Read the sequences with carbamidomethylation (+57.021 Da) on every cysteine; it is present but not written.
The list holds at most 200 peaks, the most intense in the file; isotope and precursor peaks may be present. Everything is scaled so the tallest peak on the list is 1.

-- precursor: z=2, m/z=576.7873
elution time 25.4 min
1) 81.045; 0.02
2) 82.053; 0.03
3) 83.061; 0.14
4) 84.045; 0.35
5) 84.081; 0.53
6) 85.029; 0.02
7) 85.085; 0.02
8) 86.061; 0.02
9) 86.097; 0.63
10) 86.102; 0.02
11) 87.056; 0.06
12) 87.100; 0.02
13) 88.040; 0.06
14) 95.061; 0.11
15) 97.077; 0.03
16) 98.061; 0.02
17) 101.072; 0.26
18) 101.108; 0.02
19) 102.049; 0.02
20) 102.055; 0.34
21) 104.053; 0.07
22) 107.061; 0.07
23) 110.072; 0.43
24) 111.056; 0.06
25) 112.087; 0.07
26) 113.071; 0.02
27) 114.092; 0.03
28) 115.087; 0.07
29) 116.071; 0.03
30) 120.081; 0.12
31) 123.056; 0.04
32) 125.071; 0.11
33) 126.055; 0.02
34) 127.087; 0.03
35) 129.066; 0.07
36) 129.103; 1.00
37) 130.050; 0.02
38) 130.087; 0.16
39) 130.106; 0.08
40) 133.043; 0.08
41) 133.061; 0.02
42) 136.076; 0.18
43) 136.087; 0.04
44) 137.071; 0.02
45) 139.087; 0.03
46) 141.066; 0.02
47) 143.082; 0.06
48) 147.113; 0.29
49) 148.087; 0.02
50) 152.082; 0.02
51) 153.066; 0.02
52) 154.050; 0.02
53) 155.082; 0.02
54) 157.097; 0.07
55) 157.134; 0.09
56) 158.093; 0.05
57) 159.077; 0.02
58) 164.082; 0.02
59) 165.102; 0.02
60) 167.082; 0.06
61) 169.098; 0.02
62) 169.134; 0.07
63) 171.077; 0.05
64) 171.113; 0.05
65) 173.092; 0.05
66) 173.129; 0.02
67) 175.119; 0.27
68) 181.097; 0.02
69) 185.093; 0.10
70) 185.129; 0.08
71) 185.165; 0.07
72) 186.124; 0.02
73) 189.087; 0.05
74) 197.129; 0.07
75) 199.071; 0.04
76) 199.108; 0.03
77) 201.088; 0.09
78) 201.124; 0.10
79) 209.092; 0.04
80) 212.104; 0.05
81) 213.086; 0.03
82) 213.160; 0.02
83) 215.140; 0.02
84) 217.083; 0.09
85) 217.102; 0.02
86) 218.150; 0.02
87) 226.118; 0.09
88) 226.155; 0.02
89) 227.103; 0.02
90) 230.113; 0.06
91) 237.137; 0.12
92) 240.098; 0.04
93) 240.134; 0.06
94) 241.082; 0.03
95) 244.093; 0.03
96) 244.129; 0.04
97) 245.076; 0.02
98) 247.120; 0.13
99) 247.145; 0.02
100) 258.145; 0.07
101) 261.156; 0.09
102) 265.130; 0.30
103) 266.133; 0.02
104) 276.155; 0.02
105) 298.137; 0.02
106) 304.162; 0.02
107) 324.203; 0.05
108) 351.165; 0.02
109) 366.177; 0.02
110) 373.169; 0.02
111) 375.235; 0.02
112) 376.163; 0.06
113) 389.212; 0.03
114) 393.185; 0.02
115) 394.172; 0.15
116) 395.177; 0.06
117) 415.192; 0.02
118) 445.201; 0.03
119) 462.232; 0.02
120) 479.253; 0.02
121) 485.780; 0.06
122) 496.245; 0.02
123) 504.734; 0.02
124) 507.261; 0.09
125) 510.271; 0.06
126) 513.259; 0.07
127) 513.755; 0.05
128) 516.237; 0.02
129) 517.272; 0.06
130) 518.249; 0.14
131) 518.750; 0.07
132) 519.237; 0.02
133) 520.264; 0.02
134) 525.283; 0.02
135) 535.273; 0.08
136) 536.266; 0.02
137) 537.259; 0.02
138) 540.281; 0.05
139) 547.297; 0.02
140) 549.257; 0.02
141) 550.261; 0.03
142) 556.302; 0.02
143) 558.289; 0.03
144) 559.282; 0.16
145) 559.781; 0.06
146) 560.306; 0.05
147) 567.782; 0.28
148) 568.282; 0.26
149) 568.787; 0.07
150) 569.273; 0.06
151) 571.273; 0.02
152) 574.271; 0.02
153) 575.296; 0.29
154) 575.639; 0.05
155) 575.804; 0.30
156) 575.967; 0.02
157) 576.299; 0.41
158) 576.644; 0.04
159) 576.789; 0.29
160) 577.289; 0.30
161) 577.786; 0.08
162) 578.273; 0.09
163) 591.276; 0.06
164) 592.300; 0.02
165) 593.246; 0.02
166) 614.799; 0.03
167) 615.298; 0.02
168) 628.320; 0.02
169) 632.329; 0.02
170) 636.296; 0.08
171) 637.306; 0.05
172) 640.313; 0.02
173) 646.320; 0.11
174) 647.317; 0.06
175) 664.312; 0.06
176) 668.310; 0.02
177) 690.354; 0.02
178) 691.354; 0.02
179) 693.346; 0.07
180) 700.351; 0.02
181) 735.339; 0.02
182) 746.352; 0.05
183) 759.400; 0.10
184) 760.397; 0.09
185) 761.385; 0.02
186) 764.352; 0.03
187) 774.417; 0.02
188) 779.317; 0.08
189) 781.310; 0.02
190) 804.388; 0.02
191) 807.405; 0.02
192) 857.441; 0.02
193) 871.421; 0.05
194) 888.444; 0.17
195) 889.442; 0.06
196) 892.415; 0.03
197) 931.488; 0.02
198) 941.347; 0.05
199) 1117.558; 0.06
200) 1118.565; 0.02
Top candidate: (+27.99)-VHELEQQNK - 0.85; another sequence or form - 0.15
PTMs: formylation on the N-terminus
Theoretical neutral mass: 1151.5571 Da
Share of listed intensity explained: 49%
Precursor neutral mass: 1151.560 Da
Residues whose order the peaks leave open: none
Interpreted peaks:
- 129.103: y1-H2O
- 86.097: L/I immonium
- 84.081: K-NH3 immonium
- 110.072: H immonium
- 84.045: E-H2O immonium
- 102.055: E immonium
- 577.289: prec^2+i
- 265.130: b2
- 147.113: y1
- 576.789: prec^2
- 567.782: prec-H2O^2
- 101.072: Q immonium
- 568.282: prec-H2O^2+i
- 888.444: y7
- 130.087: y1-NH3
- 394.172: b3
- 247.120: b2-H2O
- 237.137: a2
- 646.320: y5
- 759.400: y6
- 760.397: y6+i
- 261.156: y2
- 507.261: b4
- 577.786: prec^2+2i
- 636.296: b5
- 130.106: y1-H2O+i
- 513.259: y8^2
- 568.787: prec-H2O^2+2i
- 87.056: N immonium
- 889.442: y7+i
- 517.272: y4
- 376.163: b3-H2O
- 395.177: b3+i
- 746.352: b6-H2O
- 871.421: y7-NH3
- 244.129: y2-NH3
- 892.415: b7
- 764.352: b6
- 389.212: y3
- 366.177: a3
- 87.100: L/I immonium+i
- 101.108: K immonium
- 266.133: b2+i
- 504.734: y8-NH3^2
- 85.085: K-NH3 immonium+i

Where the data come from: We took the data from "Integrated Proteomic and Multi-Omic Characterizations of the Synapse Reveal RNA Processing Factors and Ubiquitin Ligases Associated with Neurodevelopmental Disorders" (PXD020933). The study covers Homo sapiens and Mus musculus. Recorded for this sample: strain: hiPSC-derived induced neurons; material: induced neurons; time: 3 weeks; extract: postsynaptic density fraction. Digestion protease: trypsin. Spectra were acquired by HCD fragmentation; the instrument was Q Exactive.